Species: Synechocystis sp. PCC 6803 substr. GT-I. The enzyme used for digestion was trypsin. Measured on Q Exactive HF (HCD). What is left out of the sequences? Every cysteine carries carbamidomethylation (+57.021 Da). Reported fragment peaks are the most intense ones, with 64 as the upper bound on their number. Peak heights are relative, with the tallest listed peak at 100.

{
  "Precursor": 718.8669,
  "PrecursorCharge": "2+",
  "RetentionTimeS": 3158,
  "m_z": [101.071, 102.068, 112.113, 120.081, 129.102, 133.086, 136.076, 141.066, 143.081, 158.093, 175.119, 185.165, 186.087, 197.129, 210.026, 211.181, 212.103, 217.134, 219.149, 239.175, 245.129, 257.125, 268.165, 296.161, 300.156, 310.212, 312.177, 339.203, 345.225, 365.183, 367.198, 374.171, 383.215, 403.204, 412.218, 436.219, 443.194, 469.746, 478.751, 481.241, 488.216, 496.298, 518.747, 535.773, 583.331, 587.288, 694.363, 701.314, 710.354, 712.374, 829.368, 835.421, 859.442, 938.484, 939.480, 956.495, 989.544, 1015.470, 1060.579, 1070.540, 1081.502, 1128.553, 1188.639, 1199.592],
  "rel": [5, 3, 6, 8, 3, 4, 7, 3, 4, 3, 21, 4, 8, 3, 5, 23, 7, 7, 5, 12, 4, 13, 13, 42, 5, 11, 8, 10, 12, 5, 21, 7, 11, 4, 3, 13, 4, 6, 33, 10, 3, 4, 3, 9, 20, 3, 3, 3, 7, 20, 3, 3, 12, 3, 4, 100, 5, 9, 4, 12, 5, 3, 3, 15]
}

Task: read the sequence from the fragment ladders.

A precursor at m/z 718.8669 with charge 2+ means a neutral mass of 1435.719 Da.

y series read C-terminus first; origin at water plus a proton (19.018):
y1 175.119: +156.101 = R
y2 312.177: +137.058 = H
y3 383.215: +71.038 = A
y4 496.298: +113.083 = L/I
y5 583.331: +87.033 = S
y6 712.374: +129.043 = E
y7 859.442: +147.068 = F
y8 956.495: +97.053 = P
y9 1070.540: +114.045 = N
MH+ - last y ion: 366.19 = an unread stretch

b series | from N-terminus | start H+ (1.007):
b(n) 296.161: +295.154 = an unread stretch
b(n) 367.198: +71.037 = A
b(n) 481.241: +114.043 = N

So far the sequence reads <gap 295.154>ANPFESLAHR, with masses in place of the unread parts. Each L may be isoleucine.

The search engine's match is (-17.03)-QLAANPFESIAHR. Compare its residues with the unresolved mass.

295.154 Da is (-17.03)-QLA, whose residues add up to 295.153.
The peptide's calculated mass is 1435.721 Da.

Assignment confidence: 99%
Annotation:
* 101.07 = imm(Q)
* 120.08 = imm(F)
* 143.08 = AA internal
* 158.09 = y1-NH3
* 175.12 = y1
* 186.09 = AN internal
* 197.13 = a2
* 212.10 = NP internal
* 217.13 = PF-CO internal
* 245.13 = PF internal
* 257.13 = AAN internal
* 268.17 = a3
* 296.16 = b3
* 312.18 = y2
* 339.20 = a4
* 367.20 = b4
* 374.17 = PFE internal
* 383.22 = y3
* 469.75 = y8-H2O 2+
* 478.75 = y8 2+
* 481.24 = b5
* 488.22 = NPFE internal
* 496.30 = y4
* 535.77 = y9 2+
* 583.33 = y5
* 694.36 = y6-H2O
* 710.35 = precursor-NH3 2+
* 712.37 = y6
* 859.44 = y7
* 938.48 = y8-H2O
* 939.48 = y8-H2O isotope
* 956.50 = y8
* 1070.54 = y9